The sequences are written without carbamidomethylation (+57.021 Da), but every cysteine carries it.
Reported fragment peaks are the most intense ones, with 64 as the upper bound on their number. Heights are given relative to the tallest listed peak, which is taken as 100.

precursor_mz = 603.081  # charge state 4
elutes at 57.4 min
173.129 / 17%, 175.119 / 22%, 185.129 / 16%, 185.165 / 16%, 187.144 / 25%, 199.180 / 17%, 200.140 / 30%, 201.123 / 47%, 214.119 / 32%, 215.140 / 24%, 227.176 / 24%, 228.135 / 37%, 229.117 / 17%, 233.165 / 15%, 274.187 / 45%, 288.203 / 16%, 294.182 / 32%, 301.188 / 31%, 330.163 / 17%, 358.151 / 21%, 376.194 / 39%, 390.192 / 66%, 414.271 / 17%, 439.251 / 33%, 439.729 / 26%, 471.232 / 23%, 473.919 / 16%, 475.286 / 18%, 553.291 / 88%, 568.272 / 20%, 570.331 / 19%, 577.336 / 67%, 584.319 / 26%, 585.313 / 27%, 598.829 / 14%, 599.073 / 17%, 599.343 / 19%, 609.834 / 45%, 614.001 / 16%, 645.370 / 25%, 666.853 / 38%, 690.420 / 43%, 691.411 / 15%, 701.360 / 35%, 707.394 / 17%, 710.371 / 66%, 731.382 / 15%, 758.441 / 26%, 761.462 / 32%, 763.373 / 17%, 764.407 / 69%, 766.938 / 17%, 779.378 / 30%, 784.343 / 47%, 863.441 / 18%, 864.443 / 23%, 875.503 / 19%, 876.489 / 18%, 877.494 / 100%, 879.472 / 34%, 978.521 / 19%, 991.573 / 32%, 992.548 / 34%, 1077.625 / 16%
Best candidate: KNNIDGHVININSILGHYIFK
ID confidence: high
Mods: none
Calculated monoisotopic mass: 2408.2965 Da
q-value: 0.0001
From protein: Farnesol dehydrogenase-like (PSYICH_LOCUS7522, A0A9P0CMN1)
Residues: 135-155
Protein's organism: Psylliodes chrysocephalus
Assignments: {"173.129": "int. SI-CO", "199.180": "int. IL-CO", "200.140": "int. NI-CO", "201.123": "int. SI", "227.176": "int. IL", "228.135": "int. NI", "229.117": "int. ID", "294.182": "y2", "358.151": "int. GHY", "390.192": "b7++", "439.251": "y7++", "439.729": "b8++", "471.232": "int. LGHY", "473.919": "b13+++", "553.291": "b10++", "568.272": "b5-NH3", "570.331": "y4", "598.829": "precursor-NH3++++", "609.834": "b11++", "614.001": "b17+++", "666.853": "b12++", "701.360": "b13-H2O++", "707.394": "y5", "710.371": "b13++", "764.407": "y6", "779.378": "b7", "875.503": "y15-H2O++", "877.494": "y7"}

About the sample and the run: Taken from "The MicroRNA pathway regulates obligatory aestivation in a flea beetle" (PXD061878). Taxonomy: Psylliodes chrysocephalus. Sample conditions: material: whole body, adult females (pool of 4). enzyme=trypsin. Data were collected with HCD fragmentation on Q Exactive.